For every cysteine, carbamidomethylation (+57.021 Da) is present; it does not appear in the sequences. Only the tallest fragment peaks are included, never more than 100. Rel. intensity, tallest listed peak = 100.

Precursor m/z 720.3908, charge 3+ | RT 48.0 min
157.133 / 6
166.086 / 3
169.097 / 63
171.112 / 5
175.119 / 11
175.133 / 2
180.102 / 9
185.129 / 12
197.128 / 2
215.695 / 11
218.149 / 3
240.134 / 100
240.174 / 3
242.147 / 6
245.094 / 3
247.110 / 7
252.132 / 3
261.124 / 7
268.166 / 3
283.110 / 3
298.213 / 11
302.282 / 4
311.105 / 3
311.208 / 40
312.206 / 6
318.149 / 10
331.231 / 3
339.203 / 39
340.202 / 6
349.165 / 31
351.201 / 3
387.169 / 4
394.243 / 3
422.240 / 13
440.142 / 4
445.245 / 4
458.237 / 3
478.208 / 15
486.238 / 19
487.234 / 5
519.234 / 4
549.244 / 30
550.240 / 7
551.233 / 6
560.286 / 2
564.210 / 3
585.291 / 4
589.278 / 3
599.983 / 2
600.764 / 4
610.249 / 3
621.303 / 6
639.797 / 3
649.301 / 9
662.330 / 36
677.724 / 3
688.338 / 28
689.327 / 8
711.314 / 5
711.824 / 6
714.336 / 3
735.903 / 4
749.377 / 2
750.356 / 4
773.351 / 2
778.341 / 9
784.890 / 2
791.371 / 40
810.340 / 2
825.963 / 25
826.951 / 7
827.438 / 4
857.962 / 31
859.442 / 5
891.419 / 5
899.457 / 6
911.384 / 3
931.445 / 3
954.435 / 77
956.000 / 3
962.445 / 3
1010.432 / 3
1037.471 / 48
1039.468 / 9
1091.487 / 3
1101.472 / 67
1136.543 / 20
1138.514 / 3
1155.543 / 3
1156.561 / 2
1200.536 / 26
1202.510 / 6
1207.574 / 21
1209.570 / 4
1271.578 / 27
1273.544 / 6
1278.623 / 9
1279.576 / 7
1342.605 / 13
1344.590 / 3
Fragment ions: {"857.962": "y15^2+", "825.963": "y15-64^2+", "185.129": "b2", "298.213": "b3", "689.327": "b6", "157.133": "a2", "735.903": "y13^2+", "445.245": "b4", "218.149": "y2", "331.231": "y3"}
Suggested sequence: IALM[Oxidation]PM[Oxidation]LQAEEDRKAVLAK
Conf.: good
Monoisotopic mass: 2158.1490 Da | Error: +0.7 ppm | Share of listed intensity explained: 9% | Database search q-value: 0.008 | From protein: NADH dehydrogenase [ubiquinone] 1 alpha subcomplex subunit 13 (Esi_0035_0036, D7FYS9) | Measured neutral mass: 2158.151 Da | Residues whose order the peaks leave open: I1-A2, P5-M6, L7-V16, A18-K19

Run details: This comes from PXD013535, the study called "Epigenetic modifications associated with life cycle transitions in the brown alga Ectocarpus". The sample was sourced from Ectocarpus siliculosus. Histones acid-extracted from isolated nuclei, TCA-precipitated, separated on 14% SDS-PAGE; bands excised and digested with trypsin/LysC (or chymotrypsin, ArgC, elastase); nanoLC-MS/MS on Q Exactive HF-X or TripleTOF 6600, Mascot search. Sample details: strain: Ec32; material: histones from isolated nuclei; extract: acid-extracted histones, SDS-PAGE gel band, protease digest. The digestion used trypsin. Instrument = Q Exactive HF-X; fragmentation = HCD.